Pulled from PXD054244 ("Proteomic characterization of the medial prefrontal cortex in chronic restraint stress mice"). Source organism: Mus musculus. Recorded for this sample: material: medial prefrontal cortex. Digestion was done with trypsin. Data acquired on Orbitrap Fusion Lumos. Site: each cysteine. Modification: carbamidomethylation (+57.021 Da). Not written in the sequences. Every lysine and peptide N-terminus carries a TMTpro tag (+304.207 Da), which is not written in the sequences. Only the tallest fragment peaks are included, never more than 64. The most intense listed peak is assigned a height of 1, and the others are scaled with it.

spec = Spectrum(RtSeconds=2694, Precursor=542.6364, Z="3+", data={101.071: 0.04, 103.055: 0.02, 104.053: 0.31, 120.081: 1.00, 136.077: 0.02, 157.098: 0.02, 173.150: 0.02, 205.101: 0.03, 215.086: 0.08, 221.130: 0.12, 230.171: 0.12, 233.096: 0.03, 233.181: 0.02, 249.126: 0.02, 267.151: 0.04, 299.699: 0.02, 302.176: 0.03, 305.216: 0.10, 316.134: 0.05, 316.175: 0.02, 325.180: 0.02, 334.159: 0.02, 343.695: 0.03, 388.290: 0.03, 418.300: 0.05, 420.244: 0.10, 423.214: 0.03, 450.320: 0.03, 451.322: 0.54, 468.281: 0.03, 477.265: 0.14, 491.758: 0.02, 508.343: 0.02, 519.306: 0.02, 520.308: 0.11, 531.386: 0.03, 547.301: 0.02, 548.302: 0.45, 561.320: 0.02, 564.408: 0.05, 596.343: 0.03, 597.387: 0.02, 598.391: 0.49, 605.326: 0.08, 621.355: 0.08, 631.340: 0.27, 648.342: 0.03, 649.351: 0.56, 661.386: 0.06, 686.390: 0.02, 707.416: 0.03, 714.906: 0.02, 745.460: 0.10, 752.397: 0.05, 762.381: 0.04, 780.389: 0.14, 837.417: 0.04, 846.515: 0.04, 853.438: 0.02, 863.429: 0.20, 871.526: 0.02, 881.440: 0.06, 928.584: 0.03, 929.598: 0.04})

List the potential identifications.
1. DGATMTFFK (prob. 99%)

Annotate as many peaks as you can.
m/z 104.053: imm M
m/z 120.081: imm F
m/z 205.101: int TM-CO
m/z 215.086: int TM-H2O
m/z 221.130: int TF-CO
m/z 233.096: int TM
m/z 249.126: int TF
m/z 299.699: y2(2+)
m/z 305.216: tag ion
m/z 420.244: b1
m/z 451.322: y1
m/z 477.265: b2
m/z 520.308: a3
m/z 548.302: b3
m/z 598.391: y2
m/z 621.355: a4
m/z 631.340: b4-H2O
m/z 649.351: b4
m/z 745.460: y3
m/z 752.397: a5
m/z 762.381: b5-H2O
m/z 780.389: b5
m/z 846.515: y4
m/z 863.429: b6-H2O
m/z 881.440: b6

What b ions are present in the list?
b1, b2, b3, b4, b5 and b6.

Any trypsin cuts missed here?
Missed cleavages: none.